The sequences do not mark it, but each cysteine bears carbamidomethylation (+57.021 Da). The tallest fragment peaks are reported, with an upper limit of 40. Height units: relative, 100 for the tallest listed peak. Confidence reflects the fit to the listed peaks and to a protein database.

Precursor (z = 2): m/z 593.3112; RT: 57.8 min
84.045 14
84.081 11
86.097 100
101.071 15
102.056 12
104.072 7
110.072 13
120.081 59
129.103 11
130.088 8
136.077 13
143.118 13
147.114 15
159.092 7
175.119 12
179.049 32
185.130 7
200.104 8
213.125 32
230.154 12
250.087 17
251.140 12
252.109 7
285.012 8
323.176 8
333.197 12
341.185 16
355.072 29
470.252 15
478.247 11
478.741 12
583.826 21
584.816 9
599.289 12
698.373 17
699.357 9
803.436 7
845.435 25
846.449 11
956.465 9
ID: [+27.9949]-LAQFVEHWK, probability 85%
Error: +8.4 ppm
Explained intensity: 67%
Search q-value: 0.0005
From protein: Spectrin alpha chain, non-erythrocytic 1 (SPTAN1, Q13813)
Species: Homo sapiens
Stretches of unproven order: L1-A2
What each peak is:
84.045 → imm. E-H2O
84.081 → imm. K-NH3
86.097 → imm. L/I
101.071 → imm. Q
102.056 → imm. E
110.072 → imm. H
120.081 → imm. F
129.103 → y1-H2O
130.088 → y1-NH3
147.114 → y1
159.092 → imm. W
185.130 → a2
200.104 → int. AQ
213.125 → b2
323.176 → b3-H2O
333.197 → y2
341.185 → b3
470.252 → y3
478.247 → y7-H2O^2
478.741 → y7-NH3^2
599.289 → y4
698.373 → y5
845.435 → y6
956.465 → y7-NH3

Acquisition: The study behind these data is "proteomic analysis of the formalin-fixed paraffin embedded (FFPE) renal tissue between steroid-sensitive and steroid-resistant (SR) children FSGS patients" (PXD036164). The biological material was derived from Homo sapiens. FFPE sections deparaffinized (xylene, ethanol series), lysed/reduced/alkylated at 99°C, trypsin digested, C18 desalted; EASY-nLC 1200 C18 75 min gradient on Q Exactive HF-X, DDA, HCD. Sample details: material: kidney biopsy, formalin-fixed paraffin-embedded; clinical group: focal segmental glomerulosclerosis (children). enzyme=trypsin. MS2 fragmentation method: HCD.